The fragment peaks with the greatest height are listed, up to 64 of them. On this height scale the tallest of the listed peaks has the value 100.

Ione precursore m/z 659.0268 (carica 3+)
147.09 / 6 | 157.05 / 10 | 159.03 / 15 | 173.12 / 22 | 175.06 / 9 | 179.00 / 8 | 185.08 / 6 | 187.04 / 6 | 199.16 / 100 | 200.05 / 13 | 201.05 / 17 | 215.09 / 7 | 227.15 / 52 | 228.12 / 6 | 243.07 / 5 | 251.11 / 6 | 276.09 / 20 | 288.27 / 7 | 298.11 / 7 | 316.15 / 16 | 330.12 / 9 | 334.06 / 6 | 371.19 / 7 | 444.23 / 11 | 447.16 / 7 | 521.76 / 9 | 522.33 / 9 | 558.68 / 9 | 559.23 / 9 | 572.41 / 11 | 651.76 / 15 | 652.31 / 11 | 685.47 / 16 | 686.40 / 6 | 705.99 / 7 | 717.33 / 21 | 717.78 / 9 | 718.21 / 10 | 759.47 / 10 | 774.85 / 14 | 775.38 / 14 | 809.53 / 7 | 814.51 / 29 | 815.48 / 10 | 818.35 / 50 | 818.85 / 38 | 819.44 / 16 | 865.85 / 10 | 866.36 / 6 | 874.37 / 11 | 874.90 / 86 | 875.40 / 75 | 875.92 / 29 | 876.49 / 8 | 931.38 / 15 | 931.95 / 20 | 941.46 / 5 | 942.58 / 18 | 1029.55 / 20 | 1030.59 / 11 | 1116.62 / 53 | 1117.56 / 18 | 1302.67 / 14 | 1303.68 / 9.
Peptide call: LLLSDMWSSKELQGVLR
Estimated probability: 99%
Other possibilities: -
Molecular formula: C88H147N23O26S; Error: -1.1 ppm; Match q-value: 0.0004; Protein's organism: Homo sapiens; Order not fixed by the main ion series: L12-Q13, G14-V15
Assignments:
mz,ion
157.05,y(1)-H2O
159.03,imm(W)
175.06,y(1)
199.16,a(2)
227.15,b(2)
288.27,y(2)
444.23,y(4)
559.23,y(10)²⁺
572.41,y(5) or b(10)-H2O²⁺
651.76,y(11)²⁺
685.47,y(6)
686.40,y(6) M+1
717.33,y(12)²⁺
774.85,y(13)²⁺
809.53,y(14)-H2O²⁺
814.51,y(7)
815.48,y(7) M+1
818.35,y(14)²⁺
874.90,y(15)²⁺
931.95,y(16)²⁺
942.58,y(8)
1029.55,y(9)
1030.59,y(9) M+1
1116.62,y(10)
1117.56,y(10) M+1
1302.67,y(11)
1303.68,y(11) M+1

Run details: organism=Homo sapiens. Conditions of this sample: material: cervical cytology cells (ThinPrep liquid-based sample); method: Orbitrap Fusion, DDA. The proteins had been digested by trypsin. Expect fragment mass errors of up to 0.5 m/z.